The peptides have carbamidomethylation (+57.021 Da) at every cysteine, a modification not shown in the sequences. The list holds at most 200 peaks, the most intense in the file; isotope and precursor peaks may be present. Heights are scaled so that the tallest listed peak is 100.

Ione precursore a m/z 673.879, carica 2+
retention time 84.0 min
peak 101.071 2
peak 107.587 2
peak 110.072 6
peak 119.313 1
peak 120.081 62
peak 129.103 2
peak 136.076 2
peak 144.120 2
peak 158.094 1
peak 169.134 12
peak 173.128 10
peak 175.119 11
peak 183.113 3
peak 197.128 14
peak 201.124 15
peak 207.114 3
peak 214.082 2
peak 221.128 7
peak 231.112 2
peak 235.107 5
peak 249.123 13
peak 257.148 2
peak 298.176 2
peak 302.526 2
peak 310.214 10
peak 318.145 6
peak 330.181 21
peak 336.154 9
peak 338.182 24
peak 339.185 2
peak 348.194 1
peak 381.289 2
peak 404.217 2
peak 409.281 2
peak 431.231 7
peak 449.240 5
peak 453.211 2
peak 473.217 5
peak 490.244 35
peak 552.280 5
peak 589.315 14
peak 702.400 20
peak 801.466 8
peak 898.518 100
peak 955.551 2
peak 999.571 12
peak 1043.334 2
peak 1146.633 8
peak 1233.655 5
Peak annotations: y(1) 175.119; y(4) 490.244; y(5) 589.315; y(6) 702.400; y(7) 801.466; y(8) 898.518; y(9) 999.571; y(10) 1146.633; y(11) 1233.655; b(2) 201.124; b(3) 348.194; b(4) 449.240; y(1)-NH3 158.094; y(4)-NH3 473.217; b(2)-H2O 183.113; b(3)-H2O 330.181; b(4)-H2O 431.231; a(2) 173.128; int PV-CO 169.134; int PV 197.128; int SF-CO 207.114; int FT-CO 221.128; int FT-H2O 231.112; int SF 235.107; int FT 249.123; int TPV 298.176; int PVL 310.214; int SFT-H2O 318.145; int SFT 336.154; int PVLV 409.281; imm F 120.081
ID: ISFTPVLVPMSR
Confidence: 0.98
Modified residues: none | Elemental formula: C62H103N15O16S | Monoisotopic mass: 1345.7428 Da | Bond coverage: 9 of 11

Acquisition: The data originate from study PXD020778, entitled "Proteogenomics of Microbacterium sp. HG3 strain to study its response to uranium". The biological source of the sample is Microbacterium sp. The study examines the proteome of Microbacterium sp. HG3 exposed to 10 µM uranyl nitrate compared with unexposed control cultures. Samples were taken 30 min, 4 h and 24 h after exposure, and spectra were searched against a protein database derived from the strain's complete genome. Sample details: strain: HG3. For digestion, trypsin was used. Instrument: Q Exactive HF.